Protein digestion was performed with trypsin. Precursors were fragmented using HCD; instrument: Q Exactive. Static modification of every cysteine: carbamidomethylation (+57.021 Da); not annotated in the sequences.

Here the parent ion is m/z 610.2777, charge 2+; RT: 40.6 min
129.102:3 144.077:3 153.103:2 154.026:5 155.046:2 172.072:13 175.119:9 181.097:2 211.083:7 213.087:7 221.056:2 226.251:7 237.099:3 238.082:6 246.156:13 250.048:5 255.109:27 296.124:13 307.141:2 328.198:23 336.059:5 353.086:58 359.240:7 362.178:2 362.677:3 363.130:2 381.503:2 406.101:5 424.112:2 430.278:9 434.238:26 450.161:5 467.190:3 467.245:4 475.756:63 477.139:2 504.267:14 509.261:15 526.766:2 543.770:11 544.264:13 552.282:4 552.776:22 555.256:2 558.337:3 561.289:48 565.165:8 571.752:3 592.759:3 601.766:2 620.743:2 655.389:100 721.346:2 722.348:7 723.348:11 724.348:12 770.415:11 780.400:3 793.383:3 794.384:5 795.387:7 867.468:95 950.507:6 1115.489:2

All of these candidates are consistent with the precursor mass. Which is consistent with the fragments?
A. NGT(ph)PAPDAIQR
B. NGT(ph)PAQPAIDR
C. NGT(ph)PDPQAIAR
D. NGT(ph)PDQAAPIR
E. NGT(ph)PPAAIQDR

Selected: C, NGT(ph)PDPQAIAR. Tally of matched b and y ions: 6 for A, 6 for B, 13 for C, 9 for D and 6 for E.

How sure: almost certain
Explained peaks: {"144.077": "a2", "155.046": "b2-NH3", "172.072": "b2", "175.119": "y1", "213.087": "internal-PD", "246.156": "y2", "255.109": "b3-H3PO4", "328.198": "y6^2+", "336.059": "b3-NH3", "353.086": "b3", "359.240": "y3", "430.278": "y4", "434.238": "y8^2+", "467.190": "b5-H3PO4", "475.756": "y9-H3PO4^2+", "504.267": "y10-H3PO4^2+", "558.337": "y5", "561.289": "prec-H3PO4^2+", "565.165": "b5", "601.766": "prec-NH3^2+", "655.389": "y6", "770.415": "y7", "867.468": "y8", "950.507": "y9-H3PO4"}